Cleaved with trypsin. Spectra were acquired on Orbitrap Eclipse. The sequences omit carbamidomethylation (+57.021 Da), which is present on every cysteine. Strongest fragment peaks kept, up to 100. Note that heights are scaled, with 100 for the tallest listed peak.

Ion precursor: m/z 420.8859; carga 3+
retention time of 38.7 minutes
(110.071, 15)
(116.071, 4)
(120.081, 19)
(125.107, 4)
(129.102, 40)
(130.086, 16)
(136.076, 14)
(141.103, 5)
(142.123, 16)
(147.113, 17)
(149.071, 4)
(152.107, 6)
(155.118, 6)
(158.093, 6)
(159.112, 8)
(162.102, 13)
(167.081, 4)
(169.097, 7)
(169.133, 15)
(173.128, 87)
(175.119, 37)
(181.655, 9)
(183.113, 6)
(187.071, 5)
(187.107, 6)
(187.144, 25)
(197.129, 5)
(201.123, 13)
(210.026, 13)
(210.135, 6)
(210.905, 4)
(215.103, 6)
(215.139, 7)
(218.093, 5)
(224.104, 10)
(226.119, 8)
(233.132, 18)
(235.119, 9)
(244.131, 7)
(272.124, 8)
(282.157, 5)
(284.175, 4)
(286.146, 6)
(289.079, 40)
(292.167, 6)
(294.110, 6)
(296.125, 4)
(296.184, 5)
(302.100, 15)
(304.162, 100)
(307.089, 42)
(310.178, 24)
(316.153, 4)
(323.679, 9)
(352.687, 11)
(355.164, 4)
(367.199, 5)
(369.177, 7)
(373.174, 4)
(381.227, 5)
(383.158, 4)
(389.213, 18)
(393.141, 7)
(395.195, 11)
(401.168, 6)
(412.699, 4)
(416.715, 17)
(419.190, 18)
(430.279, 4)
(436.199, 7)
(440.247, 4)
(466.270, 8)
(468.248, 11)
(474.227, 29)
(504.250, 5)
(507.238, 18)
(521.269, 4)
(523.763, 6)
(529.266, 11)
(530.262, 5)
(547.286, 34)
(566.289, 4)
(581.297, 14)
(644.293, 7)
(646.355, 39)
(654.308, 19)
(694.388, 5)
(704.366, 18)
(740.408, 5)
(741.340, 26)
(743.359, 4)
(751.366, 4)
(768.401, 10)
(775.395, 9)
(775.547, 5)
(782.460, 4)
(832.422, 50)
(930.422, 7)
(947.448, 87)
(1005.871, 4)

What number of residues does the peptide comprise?
11 residues in total.

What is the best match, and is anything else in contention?
ITVDGEVKDER
Reliability: secure

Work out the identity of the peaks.
158.093 = y1-17 | 175.119 = y1 | 187.144 = a2 | 197.129 = b2-18 | 215.139 = b2 | 272.124 = int. VDG | 286.146 = y2-18 | 302.100 = int. DGE | 304.162 = y2 | 316.153 = int. TVD | 323.679 = y5^2+ | 355.164 = int. KDE-18 | 373.174 = int. KDE | 401.168 = int. VDGE | 416.715 = y7^2+ | 419.190 = y3 | 468.248 = b5-18 | 474.227 = y8^2+ | 523.763 = y9^2+ | 529.266 = y4-18 | 530.262 = y4-17 | 547.286 = y4 | 646.355 = y5 | 775.395 = y6 | 832.422 = y7 | 930.422 = y8-17 | 947.448 = y8

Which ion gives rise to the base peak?
The annotation at m/z 304.162 is y2, which stands for the last 2 residues (ER), charge 1+.